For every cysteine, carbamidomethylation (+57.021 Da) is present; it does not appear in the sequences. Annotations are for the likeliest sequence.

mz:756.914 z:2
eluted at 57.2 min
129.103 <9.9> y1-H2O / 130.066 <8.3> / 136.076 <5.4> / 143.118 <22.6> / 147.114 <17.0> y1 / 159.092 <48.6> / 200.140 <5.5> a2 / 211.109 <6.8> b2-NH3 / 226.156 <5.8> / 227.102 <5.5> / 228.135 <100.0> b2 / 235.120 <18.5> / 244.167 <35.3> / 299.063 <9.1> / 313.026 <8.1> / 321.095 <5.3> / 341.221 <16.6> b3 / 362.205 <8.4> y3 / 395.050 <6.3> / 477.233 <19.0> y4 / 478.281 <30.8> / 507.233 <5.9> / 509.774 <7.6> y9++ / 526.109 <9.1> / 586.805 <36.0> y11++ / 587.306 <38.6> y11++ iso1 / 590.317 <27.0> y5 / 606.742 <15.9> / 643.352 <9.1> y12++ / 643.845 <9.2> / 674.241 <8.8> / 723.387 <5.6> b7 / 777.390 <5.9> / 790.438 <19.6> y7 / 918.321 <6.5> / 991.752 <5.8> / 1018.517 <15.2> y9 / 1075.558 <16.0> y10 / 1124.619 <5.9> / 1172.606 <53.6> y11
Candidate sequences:
#1 INLPGPMSLIDNTK 99%
PTMs: none; Share of listed intensity explained: 59%; Order not fixed by the main ion series: I1-N2, P6-M7, S8-L9, N12-T13

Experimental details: Species sampled: Homo sapiens. Precursor fragmentation: HCD.